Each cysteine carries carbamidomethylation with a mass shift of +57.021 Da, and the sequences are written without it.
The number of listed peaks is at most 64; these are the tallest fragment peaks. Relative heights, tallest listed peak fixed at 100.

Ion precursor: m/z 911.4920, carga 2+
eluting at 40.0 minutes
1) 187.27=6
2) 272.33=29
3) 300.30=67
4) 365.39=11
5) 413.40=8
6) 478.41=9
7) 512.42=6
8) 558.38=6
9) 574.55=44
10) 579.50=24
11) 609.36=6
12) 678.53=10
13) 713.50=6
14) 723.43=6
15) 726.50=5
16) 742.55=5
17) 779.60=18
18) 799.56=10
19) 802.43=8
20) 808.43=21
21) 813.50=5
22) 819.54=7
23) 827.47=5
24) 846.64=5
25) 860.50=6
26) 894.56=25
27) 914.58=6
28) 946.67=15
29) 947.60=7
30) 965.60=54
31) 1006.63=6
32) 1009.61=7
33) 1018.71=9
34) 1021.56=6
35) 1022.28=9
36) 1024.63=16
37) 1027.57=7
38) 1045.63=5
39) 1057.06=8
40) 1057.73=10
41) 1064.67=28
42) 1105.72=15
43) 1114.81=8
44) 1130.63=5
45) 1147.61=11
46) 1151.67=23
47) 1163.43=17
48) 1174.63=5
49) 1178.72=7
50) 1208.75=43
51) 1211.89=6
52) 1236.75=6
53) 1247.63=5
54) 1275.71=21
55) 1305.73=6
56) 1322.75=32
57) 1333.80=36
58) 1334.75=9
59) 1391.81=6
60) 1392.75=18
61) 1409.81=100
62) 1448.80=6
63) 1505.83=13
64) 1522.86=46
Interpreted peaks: 272.33 = a(2); 300.30 = b(2); 365.39 = y(3); 413.40 = b(3); 478.41 = y(4); 579.50 = y(5); 678.53 = y(6); 779.60 = y(7); 894.56 = y(8); 965.60 = y(9); 1064.67 = y(10); 1151.67 = y(11); 1208.75 = y(12); 1305.73 = y(13)-NH3; 1322.75 = y(13); 1391.81 = y(14)-H2O; 1392.75 = y(14)-NH3; 1409.81 = y(14); 1505.83 = y(15)-NH3; 1522.86 = y(15)
Candidates, best first:
#1 LWISNGSVADTVTLFAK (prob. 0.99)
Mods: none | Chemical formula: C84H132N20O25 | Precursor mass error: +1.2 ppm | Stretches of unproven order: L1-W2, F15-K17

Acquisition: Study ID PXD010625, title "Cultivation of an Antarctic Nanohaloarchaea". The sample: run type: fraction series; organism: Candidatus Nanohaloarchaeum antarcticus with Halorubrum lacusprofundi (enrichment co-culture); material: cells (whole cell protein extract); extract: SDS-PAGE gel slice, in-gel trypsin digest; fraction: gel slice 52-95 kDa. The proteins underwent trypsin digestion. Instrument for these spectra: Orbitrap Fusion Lumos. Fragments were measured at unit resolution, so match them within 0.5 m/z.